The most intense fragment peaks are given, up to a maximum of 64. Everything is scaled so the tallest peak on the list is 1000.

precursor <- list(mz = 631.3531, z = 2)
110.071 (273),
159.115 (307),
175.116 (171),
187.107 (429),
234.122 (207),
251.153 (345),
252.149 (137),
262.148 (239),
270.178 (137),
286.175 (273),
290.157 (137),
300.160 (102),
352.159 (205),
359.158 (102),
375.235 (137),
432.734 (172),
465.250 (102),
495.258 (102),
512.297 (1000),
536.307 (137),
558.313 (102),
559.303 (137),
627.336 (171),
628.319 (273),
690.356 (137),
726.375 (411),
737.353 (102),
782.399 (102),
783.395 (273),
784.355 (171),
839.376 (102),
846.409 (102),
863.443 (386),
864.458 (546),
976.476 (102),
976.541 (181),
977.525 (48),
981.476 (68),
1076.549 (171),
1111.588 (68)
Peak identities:
* 175.116 = y_1
* 262.148 = y_2
* 375.235 = y_3
* 512.297 = y_4
* 726.375 = y_6
* 863.443 = y_7
* 976.541 = y_8
* 187.107 = b_2
* 286.175 = b_3
* 495.258 = y_4-NH3
* 846.409 = y_7-NH3
* 159.115 = a_2
* 352.159 = int HVD
* 110.071 = immonium H
Match: SVVLHVDHLSR
Posterior probability: 99%
Modified residues: none
Calculated monoisotopic mass: 1260.6939 Da
Precursor error: -1.8 ppm
Intensity explained: 50%
Backbone bonds with an ion: 8 of 10
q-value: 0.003
Measured neutral mass: 1260.692 Da
Peptide ends: one end was not made by the enzyme

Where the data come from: Digestion was done with trypsin. The data come from TripleTOF 5600.